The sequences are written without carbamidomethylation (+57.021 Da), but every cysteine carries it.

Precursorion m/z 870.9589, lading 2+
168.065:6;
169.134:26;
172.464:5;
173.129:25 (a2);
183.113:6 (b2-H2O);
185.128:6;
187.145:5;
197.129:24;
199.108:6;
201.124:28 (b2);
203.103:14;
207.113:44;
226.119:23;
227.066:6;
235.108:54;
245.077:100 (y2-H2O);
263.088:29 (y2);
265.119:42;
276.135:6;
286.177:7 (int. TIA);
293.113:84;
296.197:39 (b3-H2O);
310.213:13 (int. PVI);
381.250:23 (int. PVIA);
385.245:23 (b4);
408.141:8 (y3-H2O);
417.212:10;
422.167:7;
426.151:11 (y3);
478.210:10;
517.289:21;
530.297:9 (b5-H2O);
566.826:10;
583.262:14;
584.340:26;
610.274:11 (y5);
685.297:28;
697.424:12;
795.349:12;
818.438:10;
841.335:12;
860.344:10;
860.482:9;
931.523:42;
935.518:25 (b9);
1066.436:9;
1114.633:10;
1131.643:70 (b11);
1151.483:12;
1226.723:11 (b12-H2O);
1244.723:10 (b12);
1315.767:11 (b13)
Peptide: VTIAYKGTTPVIAYED
Assignment confidence: highly likely, 90%
Precursor mass error: +2.9 ppm; Bond coverage: 7 of 15; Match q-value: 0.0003; Measured neutral mass: 1739.903 Da

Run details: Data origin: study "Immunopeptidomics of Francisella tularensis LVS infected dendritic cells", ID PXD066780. There was no protease digestion in this experiment. The peptides were measured on Q Exactive.